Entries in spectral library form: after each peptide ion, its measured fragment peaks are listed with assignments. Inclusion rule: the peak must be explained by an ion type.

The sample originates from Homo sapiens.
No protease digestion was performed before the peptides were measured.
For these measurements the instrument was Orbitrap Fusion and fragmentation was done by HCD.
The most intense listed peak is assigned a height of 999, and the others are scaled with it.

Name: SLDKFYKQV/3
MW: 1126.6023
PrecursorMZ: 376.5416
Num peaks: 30
84.044 139 imm. Q-NH3
84.081 661 imm. K-NH3
86.096 562 imm. L/I
101.071 67 imm. Q
118.086 87 y1
120.081 624 imm. F
136.076 192 imm. Y
173.128 999 a2
183.113 86 b2-H2O
201.123 142 b2
228.134 106 y2-H2O
229.118 99 y2-NH3
244.129 110 DK internal
246.145 50 y2
292.166 83 YK internal
357.213 34 y3-NH3
370.866 35 precursor-NH3+++
374.240 72 y3
391.198 70 DKF internal
406.737 52 y6++
441.743 36 b7++
455.245 39 y7-H2O++
455.738 81 y7-NH3++
464.250 800 y7++
520.792 191 y8++
537.303 63 y4
554.261 52 DKFY internal
567.291 53 FYKQ internal
667.344 34 y5-NH3
684.370 105 y5
How sure: 0.99

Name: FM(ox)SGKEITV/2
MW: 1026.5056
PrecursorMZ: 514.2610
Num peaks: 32
84.044 60 imm. E-H2O
84.081 294 imm. K-NH3
86.096 608 imm. L/I
102.055 42 imm. E
118.086 246 y1
120.081 999 imm. F
186.124 108 GK internal
201.123 109 y2-H2O
215.139 62 IT internal
219.134 388 y2
231.113 76 b2-CH4SO
255.145 51 SGK-H2O internal
273.156 85 SGK internal
295.111 200 b2
318.145 36 b3-CH4SO
402.199 198 SGKE internal
446.715 59 b8-H2O++
455.720 205 b8++
482.262 139 precursor-CH4SO++
505.256 156 precursor-H2O++
632.306 60 b6-CH4SO
646.377 55 y6
678.289 36 b6-H2O
696.302 92 b6
715.397 47 y7-H2O
733.408 433 y7
745.388 68 b7-CH4SO
781.387 34 a7
809.385 276 b7
880.443 69 y8
892.421 39 b8-H2O
910.434 150 b8
How sure: 0.99

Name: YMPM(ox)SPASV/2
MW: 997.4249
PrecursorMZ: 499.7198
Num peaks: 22
118.086 999 y1
136.075 318 imm. Y
187.108 186 y2-H2O
205.118 907 y2
238.119 115 SPA-H2O internal
256.129 154 SPA internal
267.116 549 a2
295.111 275 b2
314.117 149 PM(ox)S-H2O internal
332.128 527 PM(ox)S internal
373.208 293 y4
460.241 187 y5
467.720 138 precursor-CH4SO++
490.715 201 precursor-H2O++
539.200 145 b4
587.250 131 PM(ox)SPAS internal
626.232 252 b5
686.318 200 y7-H2O
704.328 363 y7
794.321 595 b7
863.343 225 b8-H2O
881.353 490 b8
How sure: 0.99

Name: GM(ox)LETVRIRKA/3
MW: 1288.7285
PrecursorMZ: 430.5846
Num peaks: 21
112.086 19 imm. R-NH3
141.065 131 b2-CH4SO
201.123 18 y2-NH3
205.064 137 b2
218.149 20 y2
357.224 21 y3-NH3
374.251 19 y3
409.251 544 precursor-CH4SO+++
411.577 41 y10+++
413.767 19 y7-NH3++
422.280 115 y7++
477.796 26 y8-H2O++
478.290 27 y8-NH3++
486.801 267 y8++
487.337 35 y4
534.831 51 y9-NH3++
543.344 999 y9++
626.410 54 y5-NH3
725.479 23 y6-NH3
826.525 56 y7-NH3
955.573 29 y8-NH3
How sure: 0.99